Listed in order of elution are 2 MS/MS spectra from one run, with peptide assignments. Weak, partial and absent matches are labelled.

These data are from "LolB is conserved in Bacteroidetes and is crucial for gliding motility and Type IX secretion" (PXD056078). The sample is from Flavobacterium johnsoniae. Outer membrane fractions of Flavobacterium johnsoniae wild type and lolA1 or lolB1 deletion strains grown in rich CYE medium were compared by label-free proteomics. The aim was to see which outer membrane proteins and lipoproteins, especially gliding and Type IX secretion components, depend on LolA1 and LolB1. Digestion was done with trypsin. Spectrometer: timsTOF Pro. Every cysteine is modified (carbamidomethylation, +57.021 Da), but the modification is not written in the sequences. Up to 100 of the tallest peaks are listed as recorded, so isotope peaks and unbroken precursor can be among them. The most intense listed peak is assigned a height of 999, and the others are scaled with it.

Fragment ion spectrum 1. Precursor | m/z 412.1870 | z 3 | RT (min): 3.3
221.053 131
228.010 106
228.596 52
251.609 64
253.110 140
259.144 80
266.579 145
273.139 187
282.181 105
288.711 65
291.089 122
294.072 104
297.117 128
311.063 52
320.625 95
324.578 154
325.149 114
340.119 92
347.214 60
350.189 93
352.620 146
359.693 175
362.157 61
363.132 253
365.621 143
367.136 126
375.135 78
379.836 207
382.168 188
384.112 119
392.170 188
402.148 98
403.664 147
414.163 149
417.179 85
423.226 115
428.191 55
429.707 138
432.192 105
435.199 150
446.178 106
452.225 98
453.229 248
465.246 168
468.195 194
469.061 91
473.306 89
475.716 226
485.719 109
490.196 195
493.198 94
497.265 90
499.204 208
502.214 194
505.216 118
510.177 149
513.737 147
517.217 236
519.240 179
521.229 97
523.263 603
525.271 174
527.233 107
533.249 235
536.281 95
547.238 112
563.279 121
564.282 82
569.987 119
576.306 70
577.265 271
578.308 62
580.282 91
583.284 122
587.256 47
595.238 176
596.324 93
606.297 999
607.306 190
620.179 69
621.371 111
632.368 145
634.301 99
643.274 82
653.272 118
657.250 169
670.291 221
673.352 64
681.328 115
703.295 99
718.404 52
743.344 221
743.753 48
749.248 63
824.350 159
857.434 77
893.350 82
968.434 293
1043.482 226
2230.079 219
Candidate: QGQNHM[+15.9949]AYNR, 90%
Error: +6.7 ppm
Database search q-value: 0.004
Neutral mass: 1233.539 Da
Stretches of unproven order: Q1-N4, Y8-R10
Assignments:
  452.225 y3
  523.263 y4
  670.291 y5
  428.191 b4
  392.170 b7^2
  435.199 y3-NH3
  606.297 y5-CH4SO
  653.272 y5-NH3
  297.117 b3-NH3
  547.238 b5-H2O
  607.306 y5-CH4SO 13C

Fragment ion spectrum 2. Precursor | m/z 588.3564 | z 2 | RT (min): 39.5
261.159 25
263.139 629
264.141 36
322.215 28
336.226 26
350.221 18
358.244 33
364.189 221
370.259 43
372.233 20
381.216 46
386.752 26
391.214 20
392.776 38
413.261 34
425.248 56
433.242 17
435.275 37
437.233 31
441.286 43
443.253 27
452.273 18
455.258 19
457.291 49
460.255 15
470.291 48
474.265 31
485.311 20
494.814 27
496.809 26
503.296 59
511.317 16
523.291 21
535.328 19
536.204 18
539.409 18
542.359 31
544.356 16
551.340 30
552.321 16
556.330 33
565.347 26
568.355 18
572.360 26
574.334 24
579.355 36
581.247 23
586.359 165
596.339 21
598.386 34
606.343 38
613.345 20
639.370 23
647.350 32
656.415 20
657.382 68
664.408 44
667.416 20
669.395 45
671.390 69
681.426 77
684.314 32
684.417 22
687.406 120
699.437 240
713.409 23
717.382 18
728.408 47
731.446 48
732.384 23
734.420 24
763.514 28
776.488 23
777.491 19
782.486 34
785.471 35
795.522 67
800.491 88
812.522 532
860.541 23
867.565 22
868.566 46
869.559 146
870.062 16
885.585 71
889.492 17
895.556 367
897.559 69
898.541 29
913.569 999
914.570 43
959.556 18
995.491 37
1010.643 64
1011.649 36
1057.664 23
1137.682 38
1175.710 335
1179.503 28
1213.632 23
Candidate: YVIKSDLPIK, 55%
Neutral mass: 1174.698 Da
Assignments:
  800.491 y7
  913.569 y8
  457.291 y8^2
  263.139 b2
  782.486 y7-H2O
  895.556 y8-H2O
  574.334 b5-NH3
  579.355 precursor-H2O^2
  1175.710 precursor
  264.141 b2 13C
  914.570 y8 13C